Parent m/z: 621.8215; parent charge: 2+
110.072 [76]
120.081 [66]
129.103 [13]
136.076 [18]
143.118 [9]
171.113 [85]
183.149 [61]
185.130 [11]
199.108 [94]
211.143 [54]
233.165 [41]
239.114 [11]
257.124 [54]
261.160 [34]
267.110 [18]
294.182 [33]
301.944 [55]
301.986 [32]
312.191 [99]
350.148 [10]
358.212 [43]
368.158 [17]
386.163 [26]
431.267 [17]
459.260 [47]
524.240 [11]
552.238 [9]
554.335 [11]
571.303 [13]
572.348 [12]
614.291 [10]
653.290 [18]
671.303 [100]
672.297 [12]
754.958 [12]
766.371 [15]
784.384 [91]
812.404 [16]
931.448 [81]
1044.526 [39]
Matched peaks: 671.303 y6; 312.191 b3; 199.108 b2; 784.384 y7; 171.113 a2; 931.448 y8; 110.072 imm(H); 120.081 imm(F); 183.149 PL-CO internal; 257.124 y2; 211.143 PL internal; 459.260 b4; 358.212 PLF internal; 233.165 LF-CO internal; 1044.526 y9; 261.160 LF internal; 294.182 b3-H2O; 386.163 y3; 653.290 y6-H2O; 267.110 EH internal; 368.158 y3-H2O; 431.267 a4; 766.371 y7-H2O; 571.303 y10^2+; 572.348 b5; 239.114 y2-H2O; 554.335 b5-H2O
Likeliest peptide: TPLFLGLDEHT - 99%
PTMs: none
Precursor error: -0.6 ppm
Matched intensity: 85%
Backbone bonds with an ion: 7 of 10
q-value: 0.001
Observed mass: 1241.628 Da

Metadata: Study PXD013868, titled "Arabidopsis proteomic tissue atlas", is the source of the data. The sample derives from Arabidopsis thaliana. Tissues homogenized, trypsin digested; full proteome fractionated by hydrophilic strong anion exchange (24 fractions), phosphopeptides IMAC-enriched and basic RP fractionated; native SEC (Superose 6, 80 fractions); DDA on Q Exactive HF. The sample: strain: Columbia-0; genotype: wild type. Protease for the digest: trypsin. Fragmentation was carried out by HCD, with Q Exactive HF as the instrument.